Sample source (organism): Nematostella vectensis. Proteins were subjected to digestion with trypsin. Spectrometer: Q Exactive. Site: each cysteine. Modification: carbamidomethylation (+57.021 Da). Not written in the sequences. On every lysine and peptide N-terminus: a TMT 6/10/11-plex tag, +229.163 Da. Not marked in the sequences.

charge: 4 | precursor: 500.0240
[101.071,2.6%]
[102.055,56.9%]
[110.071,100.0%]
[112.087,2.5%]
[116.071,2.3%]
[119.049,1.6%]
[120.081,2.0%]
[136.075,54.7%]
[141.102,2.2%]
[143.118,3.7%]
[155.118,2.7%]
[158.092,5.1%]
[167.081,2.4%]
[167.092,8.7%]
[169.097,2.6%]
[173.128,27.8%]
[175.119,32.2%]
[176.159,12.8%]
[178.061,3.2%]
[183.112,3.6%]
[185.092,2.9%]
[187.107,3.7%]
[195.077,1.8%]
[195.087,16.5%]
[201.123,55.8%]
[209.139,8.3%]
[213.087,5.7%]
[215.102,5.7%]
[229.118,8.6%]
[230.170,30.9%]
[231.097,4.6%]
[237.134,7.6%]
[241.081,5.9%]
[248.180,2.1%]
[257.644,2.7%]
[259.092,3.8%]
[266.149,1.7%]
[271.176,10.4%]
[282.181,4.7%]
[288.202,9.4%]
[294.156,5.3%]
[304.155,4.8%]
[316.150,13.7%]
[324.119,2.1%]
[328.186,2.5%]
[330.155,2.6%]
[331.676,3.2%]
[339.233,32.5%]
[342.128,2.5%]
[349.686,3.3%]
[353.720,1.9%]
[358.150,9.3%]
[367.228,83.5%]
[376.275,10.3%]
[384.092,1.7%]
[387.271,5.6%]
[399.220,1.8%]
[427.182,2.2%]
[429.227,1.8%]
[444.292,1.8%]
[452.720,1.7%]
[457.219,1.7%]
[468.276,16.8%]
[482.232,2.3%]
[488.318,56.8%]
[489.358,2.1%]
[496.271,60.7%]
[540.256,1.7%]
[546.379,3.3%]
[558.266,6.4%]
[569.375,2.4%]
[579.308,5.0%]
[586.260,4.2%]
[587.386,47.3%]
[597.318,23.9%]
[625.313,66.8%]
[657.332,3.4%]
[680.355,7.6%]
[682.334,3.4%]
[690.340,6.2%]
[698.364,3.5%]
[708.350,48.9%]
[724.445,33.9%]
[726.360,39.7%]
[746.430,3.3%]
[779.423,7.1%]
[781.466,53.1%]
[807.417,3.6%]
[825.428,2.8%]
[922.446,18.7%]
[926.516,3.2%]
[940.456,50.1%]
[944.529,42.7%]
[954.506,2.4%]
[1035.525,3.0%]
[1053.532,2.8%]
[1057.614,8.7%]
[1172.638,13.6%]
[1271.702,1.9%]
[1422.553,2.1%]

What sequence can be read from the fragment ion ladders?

A precursor at m/z 500.0240 with charge 4+ means a neutral mass of 1996.067 Da.

y ladder (C-terminus first), start = water + proton (19.018):
y1 175.119: +156.101 = R
y2 288.202: +113.083 = L/I
y3 387.271: +99.069 = V
y4 488.318: +101.047 = T
y5 587.386: +99.068 = V
y6 724.445: +137.059 = H
y7 781.466: +57.021 = G
y8 944.529: +163.063 = Y
y9 1057.614: +113.085 = L/I
y10 1172.638: +115.024 = D
y11 1271.702: +99.064 = V
Spacing between the final y ion and MH+: 725.37 = a gap of unknown composition

Start at 1.007 (a proton) and follow the b series from the N-terminus:
b1 367.228: +366.221 = H with the terminal +229.16
b2 496.271: +129.043 = E
b3 625.313: +129.042 = E
b4 726.360: +101.047 = T
b5 825.428: +99.068 = V
b6 940.456: +115.028 = D
b7 1053.532: +113.076 = L/I

Record: peptide HEETVDIYGHVTVLR, matched; mass 1996.058 Da, calculated. Note that the steps do not separate L from I.

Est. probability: 0.99
Interpreted peaks:
110.071  imm(H)
367.228  b1
625.313  b3
496.271  b2
102.055  imm(E)
488.318  y4
201.123  int(TV)
136.075  imm(Y)
781.466  y7
940.456  b6
708.350  b4-18
587.386  y5
944.529  y8
726.360  b4
724.445  y6
339.233  a1
175.119  y1
230.170  whole tag
173.128  int(TV-28)
597.318  a3
922.446  b6-18
468.276  a2
195.087  int(GH)
316.150  int(TVD)
1172.638  y10
271.176  y2-17
288.202  y2
358.150  int(YGH)
1057.614  y9
167.092  int(GH-28)
229.118  int(DI)
209.139  int(HV-28)
237.134  int(HV)
241.081  int(EE-18)
213.087  int(ET-18)
215.102  int(VD)
387.271  y3
294.156  int(GHV)
158.092  y1-17
304.155  b3-18(2+)
231.097  int(ET)
259.092  int(EE)
187.107  int(VD-28)
807.417  b5-18
183.112  int(TV-18)
698.364  a4
926.516  y8-18
1035.525  b7-18
825.428  b5
1053.532  b7
328.186  int(VDI)
112.087  imm(R-17)
569.375  y5-18
353.720  y6-18(2+)
1271.702  y11
457.219  int(YGHV)